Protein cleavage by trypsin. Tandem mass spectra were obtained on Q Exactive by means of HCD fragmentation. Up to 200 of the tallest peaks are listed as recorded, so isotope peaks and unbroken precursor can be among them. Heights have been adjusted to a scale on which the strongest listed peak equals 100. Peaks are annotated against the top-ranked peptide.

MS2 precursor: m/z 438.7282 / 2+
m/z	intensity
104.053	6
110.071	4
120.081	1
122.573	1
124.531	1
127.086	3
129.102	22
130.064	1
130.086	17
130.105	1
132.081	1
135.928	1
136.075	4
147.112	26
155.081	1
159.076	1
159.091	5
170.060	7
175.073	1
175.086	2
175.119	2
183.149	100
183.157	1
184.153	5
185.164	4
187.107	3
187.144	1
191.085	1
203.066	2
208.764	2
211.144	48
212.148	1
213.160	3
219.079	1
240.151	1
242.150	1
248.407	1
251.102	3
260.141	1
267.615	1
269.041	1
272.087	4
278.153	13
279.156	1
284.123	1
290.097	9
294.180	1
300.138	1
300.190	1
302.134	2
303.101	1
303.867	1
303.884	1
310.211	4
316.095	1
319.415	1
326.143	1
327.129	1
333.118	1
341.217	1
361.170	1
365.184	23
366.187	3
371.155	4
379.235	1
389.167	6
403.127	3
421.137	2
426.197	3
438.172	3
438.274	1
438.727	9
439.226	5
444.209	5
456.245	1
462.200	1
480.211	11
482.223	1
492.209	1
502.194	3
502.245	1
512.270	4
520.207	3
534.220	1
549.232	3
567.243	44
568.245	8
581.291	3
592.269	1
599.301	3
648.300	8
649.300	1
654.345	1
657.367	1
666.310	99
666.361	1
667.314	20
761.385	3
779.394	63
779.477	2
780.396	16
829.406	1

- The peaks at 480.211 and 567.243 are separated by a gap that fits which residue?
  Spacing 87.032 -> serine (S), residue mass 87.032.

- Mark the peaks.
  a2 at 183.149; y6 at 666.310; y7 at 779.394; b2 at 211.144; y5 at 567.243; y1 at 147.112; y3 at 365.184; y1-H2O at 129.102; y6 M+1 at 667.314; y1-NH3 at 130.086; y7 M+1 at 780.396; y2 at 278.153; y4 at 480.211; precursor++ at 438.727; SDS internal at 290.097; y6-H2O at 648.300; y5 M+1 at 568.245; VSDS internal at 389.167; immonium M at 104.053; a2 M+1 at 184.153; precursor++ M+1 at 439.226; SDS-H2O internal at 272.087; b3 at 310.211; LV-CO internal at 185.164; b5 at 512.270; y5-H2O at 549.232; b6-H2O at 581.291; y3 M+1 at 366.187; y7-H2O at 761.385; LV internal at 213.160; b6 at 599.301; VS internal at 187.107; SD internal at 203.066; VSD internal at 302.134; SDSM internal at 421.137; b2 M+1 at 212.148; y5++ at 284.123; SM-CO internal at 191.085; y2-H2O at 260.141; y4-H2O at 462.200; SM internal at 219.079; LVS internal at 300.190; y1-H2O M+1 at 130.105; y6-H2O M+1 at 649.300; y2 M+1 at 279.156; b4-H2O at 379.235

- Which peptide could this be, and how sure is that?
  * PLVSDSMK (very strong)